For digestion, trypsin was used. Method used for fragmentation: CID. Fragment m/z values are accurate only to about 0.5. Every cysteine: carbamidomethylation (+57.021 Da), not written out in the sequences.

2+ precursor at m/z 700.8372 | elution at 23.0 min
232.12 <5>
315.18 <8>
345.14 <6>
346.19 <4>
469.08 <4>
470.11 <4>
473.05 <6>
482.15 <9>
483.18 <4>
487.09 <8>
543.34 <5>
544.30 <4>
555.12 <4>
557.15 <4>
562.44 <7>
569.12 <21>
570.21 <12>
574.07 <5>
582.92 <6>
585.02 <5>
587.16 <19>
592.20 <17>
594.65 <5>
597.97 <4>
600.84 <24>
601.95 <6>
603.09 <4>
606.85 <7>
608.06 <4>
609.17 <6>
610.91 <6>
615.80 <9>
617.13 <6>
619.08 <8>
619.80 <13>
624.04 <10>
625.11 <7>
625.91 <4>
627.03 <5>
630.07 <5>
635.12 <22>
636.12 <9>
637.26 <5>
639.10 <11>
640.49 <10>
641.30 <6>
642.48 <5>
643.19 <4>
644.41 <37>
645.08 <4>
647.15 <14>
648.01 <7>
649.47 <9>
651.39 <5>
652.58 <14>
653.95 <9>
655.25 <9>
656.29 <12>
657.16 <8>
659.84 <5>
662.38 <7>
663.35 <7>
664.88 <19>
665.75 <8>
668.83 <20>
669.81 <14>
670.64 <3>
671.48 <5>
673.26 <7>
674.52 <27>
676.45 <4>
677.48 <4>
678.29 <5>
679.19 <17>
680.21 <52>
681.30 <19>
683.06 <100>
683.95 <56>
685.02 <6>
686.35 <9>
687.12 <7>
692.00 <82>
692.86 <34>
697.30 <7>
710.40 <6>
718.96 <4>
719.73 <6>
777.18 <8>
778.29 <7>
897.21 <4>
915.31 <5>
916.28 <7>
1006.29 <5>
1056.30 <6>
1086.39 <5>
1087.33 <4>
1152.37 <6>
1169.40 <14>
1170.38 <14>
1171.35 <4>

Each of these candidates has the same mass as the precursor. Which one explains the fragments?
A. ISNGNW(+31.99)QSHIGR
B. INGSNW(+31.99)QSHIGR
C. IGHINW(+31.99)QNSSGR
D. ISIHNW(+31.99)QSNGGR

The answer is A, ISNGNW(+31.99)QSHIGR.

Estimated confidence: high
Ion assignments: y2+ +GR at 232.12 | y3+ +I at 345.14 | y4+ +H at 482.15 | y5+ +S at 569.12 | y6+ +Q at 697.30 | y10++ at 600.84 | y11++ +S at 644.41 | b3+ +ISN at 315.18 | b10+ at 1169.40 | b6-H2O+ at 686.35 | parent-H2O++ at 692.00